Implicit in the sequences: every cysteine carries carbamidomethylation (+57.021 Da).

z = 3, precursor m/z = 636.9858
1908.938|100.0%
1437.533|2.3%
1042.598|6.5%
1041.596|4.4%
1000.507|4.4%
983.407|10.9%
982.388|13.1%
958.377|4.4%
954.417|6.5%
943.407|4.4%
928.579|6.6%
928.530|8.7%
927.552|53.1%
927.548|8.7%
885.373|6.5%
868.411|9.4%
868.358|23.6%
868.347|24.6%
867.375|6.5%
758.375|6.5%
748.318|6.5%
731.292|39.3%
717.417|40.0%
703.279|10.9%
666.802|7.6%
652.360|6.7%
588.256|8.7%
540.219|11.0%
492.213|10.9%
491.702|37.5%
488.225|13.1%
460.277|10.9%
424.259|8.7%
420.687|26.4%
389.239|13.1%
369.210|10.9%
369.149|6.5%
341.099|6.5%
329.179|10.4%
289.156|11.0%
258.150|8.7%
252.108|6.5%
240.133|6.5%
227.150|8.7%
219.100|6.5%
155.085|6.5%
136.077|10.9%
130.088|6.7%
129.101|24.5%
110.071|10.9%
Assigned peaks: 389.239 = y3 | 460.277 = y4 | 717.417 = y7 | 927.552 = y9 | 1041.596 = y10 | 731.292 = b6 | 868.358 = b7 | 982.388 = b8 | 491.702 = b8^2 | 540.219 = b9^2 | 129.101 = y1-H2O | 130.088 = y1-NH3 | 258.150 = y2-H2O | 588.256 = b10-NH3^2 | 666.802 = b12-H2O^2 | 1908.938 = prec | 252.108 = HN internal | 369.210 = PLGT internal | 110.071 = Imm-H
Sequences that fit:
#1 DSERNEHNPLGTVALEK (good, 90%)
Elemental formula: C79H129N25O30 | Calculated mass: 1907.9337 Da | Bonds covered: 7 of 16 | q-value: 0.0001 | Precursor neutral mass: 1907.936 Da | Stretches of unproven order: D1-E6, G11-V13, L15-K17

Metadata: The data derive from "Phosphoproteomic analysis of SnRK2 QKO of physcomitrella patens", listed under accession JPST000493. Conditions of this sample: organism: Physcomitrella patens. Protein cleavage by trypsin. Instrument used: TripleTOF 5600.